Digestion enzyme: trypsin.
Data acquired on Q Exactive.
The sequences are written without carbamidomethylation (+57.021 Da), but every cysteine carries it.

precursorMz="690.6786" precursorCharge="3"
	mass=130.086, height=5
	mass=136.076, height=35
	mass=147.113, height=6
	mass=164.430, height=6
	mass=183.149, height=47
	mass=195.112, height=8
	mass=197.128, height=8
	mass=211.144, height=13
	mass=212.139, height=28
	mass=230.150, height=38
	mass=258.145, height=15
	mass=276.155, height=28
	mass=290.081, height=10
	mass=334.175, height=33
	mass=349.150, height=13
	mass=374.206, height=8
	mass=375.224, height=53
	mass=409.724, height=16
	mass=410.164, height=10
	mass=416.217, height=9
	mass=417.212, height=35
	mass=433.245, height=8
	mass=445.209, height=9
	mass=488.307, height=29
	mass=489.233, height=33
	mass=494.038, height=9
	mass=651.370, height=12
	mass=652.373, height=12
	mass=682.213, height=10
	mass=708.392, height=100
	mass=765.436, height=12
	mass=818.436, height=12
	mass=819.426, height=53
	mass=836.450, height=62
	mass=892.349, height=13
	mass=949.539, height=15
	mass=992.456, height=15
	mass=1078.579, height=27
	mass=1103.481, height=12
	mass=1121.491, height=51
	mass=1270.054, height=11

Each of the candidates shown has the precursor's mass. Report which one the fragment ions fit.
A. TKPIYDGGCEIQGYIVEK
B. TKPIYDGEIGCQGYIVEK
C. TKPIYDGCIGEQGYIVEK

The answer is A.

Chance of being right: 99%
Peaks accounted for: 130.086 = y1-NH3+, 136.076 = immonium Y, 147.113 = y1+, 183.149 = internal PI-CO, 211.144 = internal PI, 212.139 = b2-H2O+, 230.150 = b2+, 258.145 = y2-H2O+, 276.155 = y2+, 290.081 = internal CE, 334.175 = internal GYI, 349.150 = internal QGY, 374.206 = internal PIY, 375.224 = y3+, 409.724 = y7-H2O++, 433.245 = internal GYIV, 488.307 = y4+, 489.233 = internal PIYD, 651.370 = y5+, 708.392 = y6+, 818.436 = y7-H2O+, 819.426 = y7-NH3+, 836.450 = y7+, 949.539 = y8+, 992.456 = b9+, 1078.579 = y9+, 1103.481 = b10-H2O+, 1121.491 = b10+